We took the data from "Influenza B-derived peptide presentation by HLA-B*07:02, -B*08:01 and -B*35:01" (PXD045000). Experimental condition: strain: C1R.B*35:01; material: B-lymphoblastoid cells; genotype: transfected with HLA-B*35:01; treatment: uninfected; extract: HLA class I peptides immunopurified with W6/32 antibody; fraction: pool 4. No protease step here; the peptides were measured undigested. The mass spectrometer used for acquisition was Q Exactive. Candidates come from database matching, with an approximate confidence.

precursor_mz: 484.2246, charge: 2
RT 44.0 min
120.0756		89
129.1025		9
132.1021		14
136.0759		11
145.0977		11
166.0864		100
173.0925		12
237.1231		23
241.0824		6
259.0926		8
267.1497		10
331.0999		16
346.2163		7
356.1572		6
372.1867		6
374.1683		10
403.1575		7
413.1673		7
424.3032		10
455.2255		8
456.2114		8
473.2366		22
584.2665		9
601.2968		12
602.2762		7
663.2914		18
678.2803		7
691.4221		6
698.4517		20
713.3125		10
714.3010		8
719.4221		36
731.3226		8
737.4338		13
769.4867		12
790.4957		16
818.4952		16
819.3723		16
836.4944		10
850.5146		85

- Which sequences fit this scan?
  TASNVEEAF - confident, 99%

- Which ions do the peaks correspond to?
  145.0977,a2
166.0864,y1
173.0925,b2
237.1231,y2
356.1572,b4-H2O
372.1867,internal ASNV
374.1683,b4
455.2255,b5-H2O
456.2114,b5-NH3
473.2366,b5
584.2665,b6-H2O
602.2762,b6
713.3125,b7-H2O
714.3010,b7-NH3
731.3226,b7

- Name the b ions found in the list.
  b2, b4, b5, b6 and b7.

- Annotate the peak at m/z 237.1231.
  For m/z 237.1231, the assignment is y2: the last 2 residues (AF), charge 1+.